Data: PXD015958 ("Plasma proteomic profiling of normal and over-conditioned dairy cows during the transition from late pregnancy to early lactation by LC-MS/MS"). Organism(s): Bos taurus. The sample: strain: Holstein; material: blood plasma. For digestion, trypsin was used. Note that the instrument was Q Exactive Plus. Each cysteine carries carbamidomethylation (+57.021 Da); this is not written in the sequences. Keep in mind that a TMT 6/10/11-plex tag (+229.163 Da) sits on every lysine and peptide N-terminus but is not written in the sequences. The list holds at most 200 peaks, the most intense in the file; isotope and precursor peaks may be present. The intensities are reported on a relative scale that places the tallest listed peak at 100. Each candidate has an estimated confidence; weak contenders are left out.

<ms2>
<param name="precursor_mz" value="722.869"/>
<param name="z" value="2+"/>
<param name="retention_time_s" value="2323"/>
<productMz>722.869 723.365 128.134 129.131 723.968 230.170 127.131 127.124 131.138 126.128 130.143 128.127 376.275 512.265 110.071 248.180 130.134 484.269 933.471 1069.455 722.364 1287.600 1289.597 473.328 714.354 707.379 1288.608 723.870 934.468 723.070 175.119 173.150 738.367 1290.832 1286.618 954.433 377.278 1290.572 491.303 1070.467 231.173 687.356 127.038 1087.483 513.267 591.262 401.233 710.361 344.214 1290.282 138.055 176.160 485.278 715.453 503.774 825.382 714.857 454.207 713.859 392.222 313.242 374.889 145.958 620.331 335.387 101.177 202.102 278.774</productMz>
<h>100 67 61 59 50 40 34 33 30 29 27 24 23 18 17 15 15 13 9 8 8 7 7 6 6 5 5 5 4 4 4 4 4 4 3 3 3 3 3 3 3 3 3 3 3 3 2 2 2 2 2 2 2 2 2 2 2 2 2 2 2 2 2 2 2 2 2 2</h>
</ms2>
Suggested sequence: NGQ[Ammonia-loss]PESEDK
P(correct): 90%
Elemental formula: C55[13C]8H99N13[15N]2O23 | Share of listed intensity explained: 78% | Backbone bonds with an ion: 7 of 8 | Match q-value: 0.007 | Residues whose order the peaks leave open: P4-E5
Labelled peaks: 376.275 y1 +K, 491.303 y2 +D, 707.379 y4 +SE, 933.471 y6 +PE, 344.214 b1 +N, 401.233 b2 +G, 512.265 b3 +Q[Ammonia-loss], 738.367 b5 +PE, 825.382 b6 +S, 954.433 b7 +E, 1069.455 b8 +D, 484.269 a3, 710.361 a5, 713.859 precursor-H2O++, 714.354 precursor-NH3++, 722.869 precursor++, 230.170 tag ion, 126.128 tag reporter, 127.124 tag reporter, 127.131 tag reporter, 128.127 tag reporter, 128.134 tag reporter, 129.131 tag reporter, 130.134 tag reporter, 130.143 tag reporter, 131.138 tag reporter, 231.173 tag ion isotope, 377.278 y1 isotope, 513.267 b3 isotope, 714.857 precursor-NH3++ isotope, 723.365 precursor++ isotope, 723.870 precursor++ 2nd isotope, 934.468 y6 isotope, 1070.467 b8 isotope